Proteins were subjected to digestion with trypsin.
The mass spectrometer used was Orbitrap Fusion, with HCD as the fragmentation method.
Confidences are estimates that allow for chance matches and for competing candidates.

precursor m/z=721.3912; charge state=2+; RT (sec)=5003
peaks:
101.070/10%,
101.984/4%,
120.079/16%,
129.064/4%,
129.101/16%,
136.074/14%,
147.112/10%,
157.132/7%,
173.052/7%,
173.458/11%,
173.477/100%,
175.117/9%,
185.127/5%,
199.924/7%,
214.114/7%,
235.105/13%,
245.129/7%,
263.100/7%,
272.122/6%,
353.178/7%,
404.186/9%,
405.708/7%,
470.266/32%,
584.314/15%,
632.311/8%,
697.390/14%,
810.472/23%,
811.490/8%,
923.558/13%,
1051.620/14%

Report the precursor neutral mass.
It comes to 1440.768 Da, via (m/z − 1.00728) × 2.

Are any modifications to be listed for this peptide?
Nope.

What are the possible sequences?
DFQQLLLNPPTR - 0.99

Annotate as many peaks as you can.
101.070 [imm Q] | 120.079 [imm F] | 175.117 [y1] | 235.105 [a2] | 263.100 [b2] | 404.186 [int FQQ] | 470.266 [y4] | 584.314 [y5] | 632.311 [b5] | 697.390 [y6] | 810.472 [y7] | 923.558 [y8] | 1051.620 [y9]

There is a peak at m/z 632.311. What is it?
m/z 632.311 is b5: the first 5 residues (DFQQL), charge 1+.

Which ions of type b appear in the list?
b2 and b5.

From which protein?
Serine/threonine-protein phosphatase 6 regulatory subunit 2 (H4Q32_021620, A0ABQ8MRA7), residues 404 to 415 (not unique: other genes encoding it, 1).

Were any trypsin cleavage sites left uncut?
None.